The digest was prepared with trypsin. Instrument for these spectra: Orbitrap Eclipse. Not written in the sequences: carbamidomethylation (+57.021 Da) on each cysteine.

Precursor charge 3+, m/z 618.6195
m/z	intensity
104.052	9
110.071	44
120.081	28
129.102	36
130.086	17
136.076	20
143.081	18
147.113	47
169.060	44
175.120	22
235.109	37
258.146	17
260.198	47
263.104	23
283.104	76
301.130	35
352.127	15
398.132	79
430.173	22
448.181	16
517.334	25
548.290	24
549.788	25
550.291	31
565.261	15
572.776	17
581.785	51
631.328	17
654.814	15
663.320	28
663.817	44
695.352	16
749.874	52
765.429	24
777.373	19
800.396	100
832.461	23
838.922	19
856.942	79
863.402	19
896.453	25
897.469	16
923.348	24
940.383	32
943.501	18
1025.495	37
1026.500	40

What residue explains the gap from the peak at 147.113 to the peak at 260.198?
The interval measures 113.085 and matches leucine or isoleucine (L/I), residue mass 113.084.

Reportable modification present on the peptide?
Yes, this peptide carries oxidation on M10.

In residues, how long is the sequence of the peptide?
16 residues long.

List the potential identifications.
EGNDLYHEMM[+15.9949]TTGVIK, strong

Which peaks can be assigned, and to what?
| m/z | ion |
|---|---|
| 398.132 | b4-H2O |
| 283.104 | b3-H2O |
| 581.785 | y10++ |
| 260.198 | y2 |
| 147.113 | y1 |
| 169.060 | b2-H2O |
| 663.817 | y11++ M+1 |
| 110.071 | imm H |
| 1026.500 | y9 M+1 |
| 1025.495 | y9 |
| 129.102 | y1-H2O |
| 301.130 | int. YH |
| 940.383 | b8-H2O |
| 550.291 | y10-CH4SO++ M+1 |
| 663.320 | y11++ |
| 517.334 | y5 |
| 896.453 | y8 |
| 549.788 | y10-CH4SO++ |
| 765.429 | y7 |
| 832.461 | y8-CH4SO |
| 430.173 | int. YHE |
| 136.076 | imm Y |
| 777.373 | y13++ |
| 258.146 | int. TGV |
| 130.086 | y1-NH3 |
| 572.776 | y10-H2O++ |
| 654.814 | y11-NH3++ |
| 104.052 | imm M |

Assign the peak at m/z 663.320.
m/z 663.320 is assigned as y11++, that is, the last 11 residues (YHEMMTTGVIK), charge 2+.

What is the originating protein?
ATP synthase subunit beta (ATPB, A0A125YYY5), residues 263 to 278.